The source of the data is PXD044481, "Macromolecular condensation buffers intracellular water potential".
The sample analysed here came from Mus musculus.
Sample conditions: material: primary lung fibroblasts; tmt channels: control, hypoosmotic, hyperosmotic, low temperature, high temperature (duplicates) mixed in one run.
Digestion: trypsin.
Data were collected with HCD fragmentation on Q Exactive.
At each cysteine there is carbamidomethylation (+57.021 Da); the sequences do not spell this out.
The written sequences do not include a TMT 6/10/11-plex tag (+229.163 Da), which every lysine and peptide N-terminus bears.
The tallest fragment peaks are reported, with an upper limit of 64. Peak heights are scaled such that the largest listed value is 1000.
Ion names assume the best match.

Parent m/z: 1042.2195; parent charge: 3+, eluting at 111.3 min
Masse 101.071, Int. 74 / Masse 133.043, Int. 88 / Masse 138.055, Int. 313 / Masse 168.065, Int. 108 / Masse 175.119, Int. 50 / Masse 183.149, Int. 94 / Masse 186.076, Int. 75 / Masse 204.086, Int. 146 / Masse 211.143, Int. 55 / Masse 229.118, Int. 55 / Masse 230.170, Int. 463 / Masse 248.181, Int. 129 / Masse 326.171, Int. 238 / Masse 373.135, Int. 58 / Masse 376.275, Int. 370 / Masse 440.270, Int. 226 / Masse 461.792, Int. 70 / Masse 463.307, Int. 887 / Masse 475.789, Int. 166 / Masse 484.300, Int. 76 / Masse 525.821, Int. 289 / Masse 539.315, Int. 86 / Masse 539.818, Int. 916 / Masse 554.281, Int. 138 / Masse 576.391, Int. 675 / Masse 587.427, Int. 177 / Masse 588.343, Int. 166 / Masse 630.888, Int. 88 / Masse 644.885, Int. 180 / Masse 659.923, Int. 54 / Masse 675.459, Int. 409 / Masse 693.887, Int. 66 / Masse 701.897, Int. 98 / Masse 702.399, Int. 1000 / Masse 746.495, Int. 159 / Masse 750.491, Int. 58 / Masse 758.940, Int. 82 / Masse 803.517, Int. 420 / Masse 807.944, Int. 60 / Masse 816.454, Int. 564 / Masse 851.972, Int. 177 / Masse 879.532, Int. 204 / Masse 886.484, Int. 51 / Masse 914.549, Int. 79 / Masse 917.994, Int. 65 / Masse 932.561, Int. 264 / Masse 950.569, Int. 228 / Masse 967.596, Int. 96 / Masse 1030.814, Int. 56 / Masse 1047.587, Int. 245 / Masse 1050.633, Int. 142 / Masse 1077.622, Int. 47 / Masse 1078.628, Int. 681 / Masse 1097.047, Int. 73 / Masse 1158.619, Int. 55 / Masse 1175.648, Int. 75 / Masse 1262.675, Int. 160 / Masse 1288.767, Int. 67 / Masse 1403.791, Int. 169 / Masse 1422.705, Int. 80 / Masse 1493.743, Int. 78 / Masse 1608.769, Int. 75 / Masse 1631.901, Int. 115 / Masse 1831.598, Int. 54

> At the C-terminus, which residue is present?
Lysine, written K.

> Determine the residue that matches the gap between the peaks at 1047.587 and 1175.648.
Difference 128.061, in line with glutamine (Q) (residue mass 128.059).

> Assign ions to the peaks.
y1 +K (376.275), y2 +S (463.307), y3 +I (576.391), y4 +V (675.459), y5 +A (746.495), y6 +G (803.517), y7 +E (932.561), y8 +D (1047.587), y9 +Q (1175.648), y10 +S (1262.675), y11 +C (1422.705), y12 +A (1493.743), y13 +D (1608.769), b1 +K (587.427), b2 +Y (750.491), b3 +E (879.532), b3^2 (440.270), b4 +A (950.569), b4^2 (475.789), b5 +Q (1078.628), b5^2 (539.818), b6^2 +P (588.343), b7 +L (1288.767), b7^2 (644.885), b8 +D (1403.791), b8^2 (702.399), b9^2 +L (758.940), b10 +D (1631.901), b10^2 (816.454), b11^2 +A (851.972), b15^2 (1097.047), y7-H2O (914.549), y9-NH3 (1158.619), b8-NH3^2 (693.887), b10-NH3^2 (807.944), a5 (1050.633), internal-PL-CO (183.149), internal-PL (211.143), internal-LD (229.118), internal-PLD (326.171), internal-QDE (373.135), internal-PLDLD (554.281), imm Q (101.071), imm C(cam) (133.043), cleaved tag (230.170)

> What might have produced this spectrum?
KYEAQPLDLDACSQDEGAVISK (very strong, 99%)

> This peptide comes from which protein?
Transforming acidic coiled-coil-containing protein 1 (Tacc1, Q6Y685), residues 468 to 489.

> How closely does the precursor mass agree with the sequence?
Calculated m/z: 1042.2195; error: 0.0 ppm.

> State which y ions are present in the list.
y1, y2, y3, y4, y5, y6, y7, y8, y9, y10, y11, y12 and y13.